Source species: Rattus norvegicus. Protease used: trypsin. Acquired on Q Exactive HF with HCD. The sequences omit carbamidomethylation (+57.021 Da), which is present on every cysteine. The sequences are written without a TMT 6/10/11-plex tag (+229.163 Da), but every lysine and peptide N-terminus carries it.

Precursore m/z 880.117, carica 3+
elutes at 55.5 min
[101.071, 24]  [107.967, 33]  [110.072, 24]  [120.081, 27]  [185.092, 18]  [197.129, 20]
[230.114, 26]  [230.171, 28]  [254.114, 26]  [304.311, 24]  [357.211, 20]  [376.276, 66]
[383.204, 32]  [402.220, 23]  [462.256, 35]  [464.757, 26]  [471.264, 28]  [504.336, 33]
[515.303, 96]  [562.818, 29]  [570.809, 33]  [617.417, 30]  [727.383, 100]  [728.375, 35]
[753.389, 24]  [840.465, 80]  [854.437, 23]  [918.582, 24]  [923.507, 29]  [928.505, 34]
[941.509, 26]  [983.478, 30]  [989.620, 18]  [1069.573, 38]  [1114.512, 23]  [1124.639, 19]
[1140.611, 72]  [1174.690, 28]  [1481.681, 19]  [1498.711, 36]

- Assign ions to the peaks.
  383.204 -> y(3) +HLN, 753.389 -> y(6) +LEQ, 854.437 -> y(7) +T, 983.478 -> y(8) +E, 1114.512 -> y(9) +M, 1498.711 -> y(13), 402.220 -> b(2) +GD, 515.303 -> b(3) +I, 727.383 -> b(5) +PD, 840.465 -> b(6) +L, 941.509 -> b(7) +T, 1069.573 -> b(8) +Q, 1140.611 -> b(9) +A, 1481.681 -> y(13)-NH3, 923.507 -> b(7)-H2O, 185.092 -> internal PS, 230.114 -> internal TQ, 101.071 -> Q immonium, 110.072 -> H immonium, 230.171 -> whole tag

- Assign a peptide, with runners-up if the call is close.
  GDIPDLTQAPSSLMETLEQHLN
Certainty: 0.99

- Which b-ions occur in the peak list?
  b2, b3, b5, b6, b7, b8 and b9.

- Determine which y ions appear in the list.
  y3, y6, y7, y8, y9 and y13.

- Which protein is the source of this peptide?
  Clathrin coat assembly protein AP180 (Snap91, Q05140), residues 262 to 283.

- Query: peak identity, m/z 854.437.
  m/z 854.437, ion y(7), the last 7 residues (TLEQHLN), charge 1+.